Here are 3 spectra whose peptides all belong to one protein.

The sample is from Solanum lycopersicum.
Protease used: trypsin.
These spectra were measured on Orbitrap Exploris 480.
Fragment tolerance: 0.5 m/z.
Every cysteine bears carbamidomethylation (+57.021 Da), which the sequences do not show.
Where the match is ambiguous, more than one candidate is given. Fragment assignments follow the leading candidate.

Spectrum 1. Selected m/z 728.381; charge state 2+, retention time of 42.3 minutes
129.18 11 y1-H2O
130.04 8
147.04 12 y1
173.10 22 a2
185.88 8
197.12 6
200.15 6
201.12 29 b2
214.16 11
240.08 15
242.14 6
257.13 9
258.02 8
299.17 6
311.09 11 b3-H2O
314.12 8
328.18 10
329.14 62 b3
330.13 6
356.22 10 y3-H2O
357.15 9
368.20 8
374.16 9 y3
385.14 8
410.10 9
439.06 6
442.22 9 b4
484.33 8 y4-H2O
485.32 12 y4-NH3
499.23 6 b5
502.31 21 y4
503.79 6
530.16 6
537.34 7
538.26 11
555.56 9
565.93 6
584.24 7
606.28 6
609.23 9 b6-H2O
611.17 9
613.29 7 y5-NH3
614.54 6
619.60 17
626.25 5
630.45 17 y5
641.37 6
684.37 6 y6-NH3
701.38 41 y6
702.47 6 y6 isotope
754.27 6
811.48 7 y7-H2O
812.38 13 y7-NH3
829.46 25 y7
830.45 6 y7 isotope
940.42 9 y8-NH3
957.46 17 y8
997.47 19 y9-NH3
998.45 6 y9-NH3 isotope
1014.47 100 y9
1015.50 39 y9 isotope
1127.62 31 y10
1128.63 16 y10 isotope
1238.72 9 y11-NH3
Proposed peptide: AEQLGQQAQQQVK
Estimated probability: 0.99

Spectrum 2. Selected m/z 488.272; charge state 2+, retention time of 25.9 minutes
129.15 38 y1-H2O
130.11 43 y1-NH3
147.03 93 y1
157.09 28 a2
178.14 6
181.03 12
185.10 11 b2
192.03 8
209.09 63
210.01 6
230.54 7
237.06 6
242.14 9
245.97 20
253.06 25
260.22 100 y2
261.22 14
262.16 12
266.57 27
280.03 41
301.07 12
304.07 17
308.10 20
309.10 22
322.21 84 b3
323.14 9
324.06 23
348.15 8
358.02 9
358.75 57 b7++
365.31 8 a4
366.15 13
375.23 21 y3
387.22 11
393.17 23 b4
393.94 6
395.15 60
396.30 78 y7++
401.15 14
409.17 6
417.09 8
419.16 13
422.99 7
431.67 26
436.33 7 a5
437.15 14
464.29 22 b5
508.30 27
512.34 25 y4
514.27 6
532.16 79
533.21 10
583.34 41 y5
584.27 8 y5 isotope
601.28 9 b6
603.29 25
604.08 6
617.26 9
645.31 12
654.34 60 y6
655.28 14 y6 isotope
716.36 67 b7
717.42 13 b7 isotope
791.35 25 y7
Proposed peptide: LAHAAHDIK
Estimated probability: 0.99

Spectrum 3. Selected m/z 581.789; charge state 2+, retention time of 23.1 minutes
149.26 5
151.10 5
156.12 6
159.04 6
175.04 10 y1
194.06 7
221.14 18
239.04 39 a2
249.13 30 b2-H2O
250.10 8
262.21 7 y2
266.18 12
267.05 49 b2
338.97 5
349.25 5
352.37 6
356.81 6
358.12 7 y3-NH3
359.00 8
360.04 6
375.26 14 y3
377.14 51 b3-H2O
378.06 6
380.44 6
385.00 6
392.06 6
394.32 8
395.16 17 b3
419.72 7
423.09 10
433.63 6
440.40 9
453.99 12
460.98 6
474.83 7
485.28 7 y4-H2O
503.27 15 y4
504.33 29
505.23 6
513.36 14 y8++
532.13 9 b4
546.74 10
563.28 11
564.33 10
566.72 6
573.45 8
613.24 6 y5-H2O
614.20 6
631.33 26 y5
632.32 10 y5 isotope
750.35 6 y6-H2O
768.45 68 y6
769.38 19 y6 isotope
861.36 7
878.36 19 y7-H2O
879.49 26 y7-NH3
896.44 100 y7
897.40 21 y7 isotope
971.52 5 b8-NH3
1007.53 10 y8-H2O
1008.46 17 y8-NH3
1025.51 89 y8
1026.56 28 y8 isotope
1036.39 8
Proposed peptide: HEQHQQLSR
Estimated probability: 0.99

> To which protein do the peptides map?
Oleosin (LOC101268303, A0A3Q7HSP3).

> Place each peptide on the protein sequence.
HEQHQQLSR (9-17), LAHAAHDIK (114-122), AEQLGQQAQQQVK (125-137).

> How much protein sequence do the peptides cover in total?
Coverage: 31 of 140 residues, 22%.